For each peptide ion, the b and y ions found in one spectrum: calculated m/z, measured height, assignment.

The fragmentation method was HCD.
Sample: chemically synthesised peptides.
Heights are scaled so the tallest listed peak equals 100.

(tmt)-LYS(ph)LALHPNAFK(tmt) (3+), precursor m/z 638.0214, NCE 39
343.254(28) = b1,
376.276(67) = y1,
403.242(20) = y5(2+),
471.772(6) = y6(2+),
506.318(16) = b2,
523.344(40) = y2,
594.381(45) = y3,
620.374(3) = y9(2+),
708.424(40) = y4,
786.400(2) = b4,
805.477(100) = y5,
857.437(14) = b5,
942.536(5) = y6,
970.521(8) = b6

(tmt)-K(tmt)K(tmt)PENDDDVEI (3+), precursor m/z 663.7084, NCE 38
132.102(16) = y1,
261.145(1) = y2,
294.218(1) = b1(2+),
472.847(13) = b2(2+),
585.894(6) = b4(2+),
587.428(4) = b1,
642.916(3) = b5(2+),
700.429(12) = b6(2+),
757.943(14) = b7(2+),
815.456(100) = b8(2+),
864.990(7) = b9(2+),
929.512(6) = b10(2+)

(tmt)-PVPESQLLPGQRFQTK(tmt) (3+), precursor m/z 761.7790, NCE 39
327.223(7) = b1,
376.276(30) = y1,
426.291(100) = b2,
477.323(15) = y2,
518.809(2) = y6(2+),
595.846(21) = y8(2+),
605.382(9) = y3,
652.387(24) = b4,
708.930(4) = y10(2+),
739.419(10) = b5,
766.443(4) = b12(2+),
772.959(2) = y11(2+),
816.475(19) = y12(2+),
867.477(30) = b6,
880.996(2) = y13(2+),
908.552(4) = y5,
929.523(87) = y14(2+),
979.057(7) = y15(2+),
980.561(20) = b7,
1093.632(12) = y7,
1190.684(30) = y8,
1303.768(8) = y9,
1416.852(3) = y10

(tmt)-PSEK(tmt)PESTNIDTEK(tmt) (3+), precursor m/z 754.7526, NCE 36
376.276(65) = y1,
414.255(12) = b2,
450.781(47) = b4(2+),
505.318(24) = y2,
543.298(29) = b3,
563.829(59) = b6(2+),
606.366(100) = y3,
657.869(18) = b8(2+),
714.890(76) = b9(2+),
721.393(59) = y4,
771.432(24) = b10(2+),
828.946(71) = b11(2+),
834.477(18) = y5,
860.480(24) = y11(2+),
900.555(12) = b4,
943.991(18) = b13(2+),
948.520(6) = y6,
968.517(6) = y13(2+),
1049.568(6) = y7,
1136.600(12) = y8,
1362.695(12) = y10

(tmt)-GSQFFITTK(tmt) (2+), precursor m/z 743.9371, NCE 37
287.192(30) = b1,
346.231(21) = y4(2+),
374.224(35) = b2,
376.276(100) = y1,
477.323(37) = y2,
502.282(54) = b3,
578.371(62) = y3,
649.351(47) = b4,
691.455(25) = y4,
796.419(56) = b5,
838.524(20) = y5,
909.503(29) = b6,
985.592(13) = y6,
1010.551(12) = b7,
1113.651(4) = y7,
1200.683(4) = y8

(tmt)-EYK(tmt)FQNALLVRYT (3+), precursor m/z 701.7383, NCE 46
120.066(5) = y1,
283.129(7) = y2,
359.213(51) = b1,
439.230(9) = y3,
440.271(29) = b3(2+),
513.805(21) = b4(2+),
522.276(14) = b2,
538.298(7) = y4,
539.306(22) = y9(2+),
577.834(37) = b5(2+),
612.840(6) = y10(2+),
634.856(100) = b6(2+),
651.382(8) = y5,
670.374(69) = b7(2+),
726.916(24) = b8(2+),
764.466(7) = y6,
783.458(6) = b9(2+),
835.504(10) = y7,
873.001(3) = y12(2+),
949.547(6) = y8,
1077.605(7) = y9,
1224.674(8) = y10

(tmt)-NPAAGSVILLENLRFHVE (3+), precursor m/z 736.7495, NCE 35
148.060(7) = y1,
247.129(15) = y2,
344.213(29) = b1,
384.188(13) = y3,
512.303(17) = b3,
583.340(14) = b4,
635.351(7) = y10(2+),
640.362(27) = b5,
687.357(11) = y5,
727.394(69) = b6,
800.441(6) = y6,
826.462(100) = b7,
839.496(31) = b14(2+),
913.030(28) = b15(2+),
914.484(32) = y7,
939.546(43) = b8,
981.560(17) = b16(2+),
1043.527(45) = y8,
1052.630(10) = b9,
1156.611(41) = y9,
1269.695(30) = y10,
1382.779(10) = y11

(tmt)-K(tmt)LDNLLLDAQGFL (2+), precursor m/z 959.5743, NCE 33
132.102(2) = y1,
279.170(7) = y2,
336.192(2) = y3,
464.250(4) = y4,
535.287(2) = y5,
578.379(50) = b6(2+),
587.428(5) = b1,
634.921(30) = b7(2+),
692.434(100) = b8(2+),
700.512(2) = b2,
727.953(33) = b9(2+),
791.982(27) = b10(2+),
815.539(12) = b3,
820.493(29) = b11(2+),
894.027(5) = b12(2+),
929.582(4) = b4,
1042.666(7) = b5,
1155.750(9) = b6,
1268.834(5) = b7,
1383.861(7) = b8,
1454.898(3) = b9

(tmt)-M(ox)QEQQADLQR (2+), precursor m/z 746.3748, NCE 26
175.119(24) = y1,
303.178(6) = y2,
377.206(12) = b1,
416.262(100) = y3,
505.264(4) = b2,
531.289(5) = y4,
602.326(3) = y5,
634.307(12) = b3,
762.365(6) = b4,
858.443(15) = y7,
890.424(4) = b5,
961.461(8) = b6,
987.485(4) = y8,
1076.488(55) = b7,
1115.544(11) = y9,
1189.572(8) = b8,
1317.631(11) = b9

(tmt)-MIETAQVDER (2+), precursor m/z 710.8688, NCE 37
175.119(31) = y1,
304.162(100) = y2,
361.211(27) = b1,
419.188(3) = y3,
474.295(13) = b2,
518.257(2) = y4,
603.337(19) = b3,
646.315(2) = y5,
704.385(16) = b4,
717.353(4) = y6,
775.422(14) = b5,
818.400(9) = y7,
903.481(14) = b6,
947.443(7) = y8,
1002.549(3) = b7,
1060.527(9) = y9,
1117.576(14) = b8

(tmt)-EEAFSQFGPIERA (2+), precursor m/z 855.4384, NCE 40
246.156(51) = y2,
359.213(85) = b1,
375.199(11) = y3,
488.255(100) = b2,
559.292(84) = b3,
585.336(19) = y5,
642.357(32) = y6,
706.361(73) = b4,
789.425(18) = y7,
793.393(46) = b5,
810.915(7) = b12(2+),
917.484(11) = y8,
921.452(52) = b6,
1004.516(19) = y9,
1068.520(21) = b7,
1125.541(37) = b8,
1151.584(23) = y10,
1222.621(27) = y11,
1351.664(19) = y12

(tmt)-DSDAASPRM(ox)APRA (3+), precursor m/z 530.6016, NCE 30
343.209(4) = y3,
345.197(5) = b1,
407.721(3) = y7(2+),
414.246(5) = y4,
432.229(1) = b2,
451.237(2) = y8(2+),
486.756(8) = y9(2+),
515.262(9) = b8(2+),
522.274(100) = y10(2+),
547.256(92) = b3,
561.281(3) = y5,
588.779(2) = b9(2+),
618.293(14) = b4,
623.304(7) = y12(2+),
624.298(11) = b10(2+),
689.330(15) = b5,
776.362(8) = b6

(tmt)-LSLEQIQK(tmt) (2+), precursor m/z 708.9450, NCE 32
343.254(67) = b1,
376.276(100) = y1,
430.286(61) = b2,
504.334(63) = y2,
543.370(29) = b3,
617.418(59) = y3,
672.413(83) = b4,
745.477(63) = y4,
800.472(86) = b5,
874.520(33) = y5,
913.556(37) = b6,
987.604(34) = y6,
1041.614(36) = b7,
1074.636(60) = y7

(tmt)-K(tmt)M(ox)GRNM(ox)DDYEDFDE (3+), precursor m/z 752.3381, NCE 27
148.060(39) = y1,
263.087(79) = y2,
367.735(3) = b2(2+),
410.156(16) = y3,
525.183(5) = y4,
662.349(24) = b7(2+),
719.863(53) = b8(2+),
801.394(13) = b9(2+),
817.289(11) = y6,
865.916(34) = b10(2+),
923.429(100) = b11(2+),
996.963(39) = b12(2+),
1054.477(29) = b13(2+)